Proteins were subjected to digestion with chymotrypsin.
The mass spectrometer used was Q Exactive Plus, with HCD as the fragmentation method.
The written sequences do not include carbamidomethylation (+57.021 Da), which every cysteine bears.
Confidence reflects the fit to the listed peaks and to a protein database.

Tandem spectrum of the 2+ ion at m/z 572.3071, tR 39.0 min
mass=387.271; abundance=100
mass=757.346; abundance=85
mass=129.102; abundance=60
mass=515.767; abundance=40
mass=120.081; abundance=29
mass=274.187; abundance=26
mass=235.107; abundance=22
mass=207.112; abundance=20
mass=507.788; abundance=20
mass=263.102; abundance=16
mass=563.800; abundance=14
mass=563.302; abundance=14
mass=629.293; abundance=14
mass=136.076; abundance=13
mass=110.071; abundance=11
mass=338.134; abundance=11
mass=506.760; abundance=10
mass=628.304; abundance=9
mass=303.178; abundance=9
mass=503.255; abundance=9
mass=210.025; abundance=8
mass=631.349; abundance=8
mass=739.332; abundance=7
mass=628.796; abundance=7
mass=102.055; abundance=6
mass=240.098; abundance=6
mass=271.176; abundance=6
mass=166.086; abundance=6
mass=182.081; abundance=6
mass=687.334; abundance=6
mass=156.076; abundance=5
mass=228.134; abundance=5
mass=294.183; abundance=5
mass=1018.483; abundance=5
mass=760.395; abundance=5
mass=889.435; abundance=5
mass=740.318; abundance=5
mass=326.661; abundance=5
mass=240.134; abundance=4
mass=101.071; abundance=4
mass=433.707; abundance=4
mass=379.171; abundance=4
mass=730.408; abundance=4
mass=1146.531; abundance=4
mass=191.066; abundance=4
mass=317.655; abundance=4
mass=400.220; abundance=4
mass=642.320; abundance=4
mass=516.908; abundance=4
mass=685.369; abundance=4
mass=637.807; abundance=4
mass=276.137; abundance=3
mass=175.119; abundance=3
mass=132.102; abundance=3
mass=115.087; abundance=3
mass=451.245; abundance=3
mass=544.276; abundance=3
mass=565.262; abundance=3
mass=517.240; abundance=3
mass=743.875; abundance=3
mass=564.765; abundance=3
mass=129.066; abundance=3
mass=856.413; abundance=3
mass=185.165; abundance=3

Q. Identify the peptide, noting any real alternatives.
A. EQRVEDVRL, near certain, 99%

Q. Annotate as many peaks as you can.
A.
y1+	132.102
y3+	387.271
y5+	631.349
y6+	730.408
y8++	507.788
b5+	642.320
b6+	757.346
b6++	379.171
b7+	856.413
b8++	506.760
y2-NH3+	271.176
b2-H2O+	240.098
b6-H2O+	739.332
b6-NH3+	740.318
a1+	102.055
p-H2O++	563.302
p-NH3++	563.800
Imm-Q	101.071

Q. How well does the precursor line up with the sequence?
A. Computed m/z 572.3095, giving -4.1 ppm error.